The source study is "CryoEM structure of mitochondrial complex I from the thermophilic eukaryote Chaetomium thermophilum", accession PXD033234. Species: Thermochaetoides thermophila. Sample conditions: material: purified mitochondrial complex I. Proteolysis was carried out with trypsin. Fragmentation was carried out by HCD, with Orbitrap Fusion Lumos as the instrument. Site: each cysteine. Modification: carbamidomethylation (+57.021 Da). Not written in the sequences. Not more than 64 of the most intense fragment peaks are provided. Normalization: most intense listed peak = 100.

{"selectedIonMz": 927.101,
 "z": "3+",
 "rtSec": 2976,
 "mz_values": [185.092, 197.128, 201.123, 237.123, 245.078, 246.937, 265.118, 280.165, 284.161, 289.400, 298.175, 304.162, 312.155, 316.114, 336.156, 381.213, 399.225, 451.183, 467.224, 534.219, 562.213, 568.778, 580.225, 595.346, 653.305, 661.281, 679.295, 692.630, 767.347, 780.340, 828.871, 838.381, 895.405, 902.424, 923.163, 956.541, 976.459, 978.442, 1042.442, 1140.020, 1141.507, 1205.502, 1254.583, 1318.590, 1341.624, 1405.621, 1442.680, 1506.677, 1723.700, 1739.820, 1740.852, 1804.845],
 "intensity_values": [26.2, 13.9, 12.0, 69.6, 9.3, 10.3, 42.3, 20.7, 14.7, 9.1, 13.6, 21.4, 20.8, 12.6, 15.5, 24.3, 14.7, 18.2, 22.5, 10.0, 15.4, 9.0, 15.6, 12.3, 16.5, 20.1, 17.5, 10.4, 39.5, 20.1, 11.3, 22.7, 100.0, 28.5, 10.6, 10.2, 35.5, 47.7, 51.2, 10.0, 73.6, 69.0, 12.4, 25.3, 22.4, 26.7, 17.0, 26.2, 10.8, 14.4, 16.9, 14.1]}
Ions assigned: 304.162 (y2), 467.224 (y3), 653.305 (y4), 767.347 (y5), 838.381 (y6), 895.405 (y7), 1042.442 (y8), 1205.502 (y9), 1318.590 (y10), 1405.621 (y11), 1506.677 (y12), 902.424 (y15 2+), 265.118 (b2), 336.156 (b3), 451.183 (b4), 580.225 (b5), 679.295 (b6), 780.340 (b7), 976.459 (b9), 978.442 (y8-CH4SO), 1141.507 (y9-CH4SO), 1254.583 (y10-CH4SO), 1341.624 (y11-CH4SO), 562.213 (b5-H2O), 661.281 (b6-H2O), 237.123 (a2), 185.092 (int(PS)), 197.128 (int(PV)), 201.123 (int(VT)), 245.078 (int(DE)), 280.165 (int(VTP-H2O)), 284.161 (int(VPS)), 298.175 (int(VTP)), 316.114 (int(ADE)), 381.213 (int(PVPS)), 399.225 (int(PSIT)), 595.346 (int(PVPSIT))
Proposed sequence: TYADEVTPVPSITSLYM[+15.9949]GANWYER (0.99)
Modifications: oxidation on M17
Calculated monoisotopic mass: 2778.2847 Da
Matched intensity: 85%
Cleavages seen: 18 of 23
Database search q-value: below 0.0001
Source protein: NADH-ubiquinone oxidoreductase 30.4 kDa subunit-like protein (CTHT_0043400, G0S8U1)
Residues: 169-192
Taxon: Chaetomium thermophilum
Neutral mass: 2778.281 Da
Residues the ladder does not order: T1-Y2, P8-V9, P10-I12, E23-R24